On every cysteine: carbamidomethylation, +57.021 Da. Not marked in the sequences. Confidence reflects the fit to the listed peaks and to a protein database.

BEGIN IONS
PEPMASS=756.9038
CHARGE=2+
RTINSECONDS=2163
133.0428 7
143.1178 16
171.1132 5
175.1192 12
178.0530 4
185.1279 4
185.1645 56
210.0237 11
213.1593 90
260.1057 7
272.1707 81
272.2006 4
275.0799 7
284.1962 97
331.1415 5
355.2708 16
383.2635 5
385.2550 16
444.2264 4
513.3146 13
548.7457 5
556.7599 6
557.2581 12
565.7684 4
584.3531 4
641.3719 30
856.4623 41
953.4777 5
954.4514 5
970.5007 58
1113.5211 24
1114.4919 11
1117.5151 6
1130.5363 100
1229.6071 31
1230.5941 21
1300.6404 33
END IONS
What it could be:
1) VLAVCNTNGAQIPR (confidence 0.99)
Molecular formula: C63H109N21O20S | Explained intensity: 92% | Bond coverage: 11 of 13 | Protein's organism: Amycolatopsis mediterranei | Measured neutral mass: 1511.793 Da
Explained peaks: 133.04: imm C(cam) | 143.12: int. AV-CO | 171.11: int. AV | 175.12: y1 | 185.13: int. LA | 185.16: a2 | 213.16: b2 | 260.11: int. VC | 272.17: y2 | 275.08: int. CN | 284.20: b3 | 331.14: int. AVC | 355.27: a4 | 383.26: b4 | 385.26: y3 | 444.23: int. LAVC | 513.31: y4 | 556.76: y10-H2O 2+ | 557.26: y10-NH3 2+ | 565.77: y10 2+ | 584.35: y5 | 641.37: y6 | 856.46: y8 | 953.48: y9-NH3 | 970.50: y9 | 1113.52: y10-NH3 | 1130.54: y10 | 1229.61: y11 | 1300.64: y12

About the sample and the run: Origin (species): Amycolatopsis mediterranei S699. Sample details: material: cells. The protease used was trypsin. Acquisition instrument: Q Exactive.